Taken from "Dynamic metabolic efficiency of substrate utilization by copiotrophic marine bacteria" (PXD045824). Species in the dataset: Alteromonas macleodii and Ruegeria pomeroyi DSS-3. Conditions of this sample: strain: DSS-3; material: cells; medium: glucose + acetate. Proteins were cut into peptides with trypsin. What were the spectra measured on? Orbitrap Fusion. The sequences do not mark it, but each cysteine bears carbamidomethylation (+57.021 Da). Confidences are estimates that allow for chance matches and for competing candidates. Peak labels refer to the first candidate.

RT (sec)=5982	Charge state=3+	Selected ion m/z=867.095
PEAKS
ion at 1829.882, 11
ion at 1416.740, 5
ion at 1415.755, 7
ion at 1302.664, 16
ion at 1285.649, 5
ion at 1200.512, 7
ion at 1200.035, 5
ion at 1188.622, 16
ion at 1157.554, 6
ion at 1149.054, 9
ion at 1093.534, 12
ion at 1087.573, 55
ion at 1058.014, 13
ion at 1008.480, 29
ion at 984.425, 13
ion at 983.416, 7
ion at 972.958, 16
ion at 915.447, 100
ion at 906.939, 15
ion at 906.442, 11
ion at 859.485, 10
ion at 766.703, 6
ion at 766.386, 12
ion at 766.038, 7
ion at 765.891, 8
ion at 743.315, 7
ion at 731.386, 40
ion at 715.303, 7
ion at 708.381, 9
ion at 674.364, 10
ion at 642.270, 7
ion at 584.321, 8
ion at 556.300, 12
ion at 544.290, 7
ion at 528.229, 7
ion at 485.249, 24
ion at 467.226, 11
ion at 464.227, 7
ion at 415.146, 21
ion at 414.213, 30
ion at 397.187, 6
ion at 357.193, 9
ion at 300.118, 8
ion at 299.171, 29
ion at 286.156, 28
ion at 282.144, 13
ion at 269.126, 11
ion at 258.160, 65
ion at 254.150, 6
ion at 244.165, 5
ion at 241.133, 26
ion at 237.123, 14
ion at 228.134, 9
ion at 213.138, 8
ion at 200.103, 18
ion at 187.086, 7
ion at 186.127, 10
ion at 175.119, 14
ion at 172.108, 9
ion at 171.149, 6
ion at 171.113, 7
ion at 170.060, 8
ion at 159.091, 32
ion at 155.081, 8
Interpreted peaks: [(175.119, "y(1)"), (464.227, "y(4)"), (674.364, "y(6)"), (731.386, "y(7)"), (859.485, "y(8)"), (1087.573, "y(10)"), (544.290, "y(10)^2"), (1188.622, "y(11)"), (1302.664, "y(12)"), (1415.755, "y(13)"), (708.381, "y(13)^2"), (765.891, "y(14)^2"), (1829.882, "y(17)"), (915.447, "y(17)^2"), (972.958, "y(18)^2"), (1008.480, "y(19)^2"), (1058.014, "y(20)^2"), (1093.534, "y(21)^2"), (1157.554, "y(22)^2"), (286.156, "b(2)"), (414.213, "b(3)"), (485.249, "b(4)"), (584.321, "b(5)"), (357.193, "y(7)-18^2"), (1285.649, "y(12)-17"), (906.442, "y(17)-18^2"), (906.939, "y(17)-17^2"), (1149.054, "y(22)-17^2"), (397.187, "b(3)-17"), (258.160, "a(2)"), (155.081, "internal GP"), (171.113, "internal AV"), (172.108, "internal QA-28"), (200.103, "internal QA"), (228.134, "internal VQ"), (299.171, "internal VQA"), (300.118, "internal DPS"), (415.146, "internal DPSD"), (528.229, "internal PSDDL"), (642.270, "internal PSDDLN"), (159.091, "Imm-W"), (766.386, "y(14)^2 isotope")]
Possible sequences:
* WVQAVADPSDDLNTPMKGPLGTMR 99%
Chemical formula: C112H179N31O36S2
Calculated mass: 2598.2570 Da
Intensity explained: 79%
Protein: GTP cyclohydrolase-2 (ribBA, Q5LMY5)
Protein's organism: Ruegeria pomeroyi